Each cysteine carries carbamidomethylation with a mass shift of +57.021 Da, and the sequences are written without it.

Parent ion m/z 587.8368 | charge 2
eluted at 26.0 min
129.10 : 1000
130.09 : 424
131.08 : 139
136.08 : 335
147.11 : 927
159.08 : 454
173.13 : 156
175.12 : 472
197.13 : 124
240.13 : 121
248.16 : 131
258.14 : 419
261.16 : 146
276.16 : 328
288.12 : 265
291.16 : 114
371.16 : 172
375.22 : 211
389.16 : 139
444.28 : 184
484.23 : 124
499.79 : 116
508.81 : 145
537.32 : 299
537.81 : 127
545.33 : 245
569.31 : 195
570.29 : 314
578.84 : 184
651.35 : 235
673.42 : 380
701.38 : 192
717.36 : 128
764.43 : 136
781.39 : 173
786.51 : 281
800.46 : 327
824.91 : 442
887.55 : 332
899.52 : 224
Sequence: TGETLKAVVEK
Reliability: confident, 99%
Lower-ranked matches: -
Molecular formula: C51H91N13O18; Error: -1.2 ppm; Explained intensity: 69%; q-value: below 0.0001; Protein match: Vitellogenin domain-containing protein (apobb.1, A0A8C4GX89); Residues: 3697-3707; Taxon: Dicentrarchus labrax; Order not fixed by the main ion series: none
Marked peaks:
mz,ion
129.10,y1-H2O
130.09,y1-NH3
131.08,a2
147.11,y1
159.08,b2
258.14,y2-H2O
276.16,y2
288.12,b3
371.16,b4-H2O
375.22,y3
389.16,b4
444.28,y8²⁺
484.23,b5-H2O
499.79,y9-H2O²⁺
508.81,y9²⁺
537.32,y10²⁺
545.33,y5
578.84,precursor-H2O²⁺
673.42,y6
701.38,b7
786.51,y7
800.46,b8
887.55,y8
899.52,b9

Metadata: This sample is of Dicentrarchus labrax origin. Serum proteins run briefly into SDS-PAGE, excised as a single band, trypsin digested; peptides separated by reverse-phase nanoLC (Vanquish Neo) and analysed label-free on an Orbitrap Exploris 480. Experimental condition: material: blood serum. Proteolysis: trypsin. MS used: Orbitrap Exploris 480.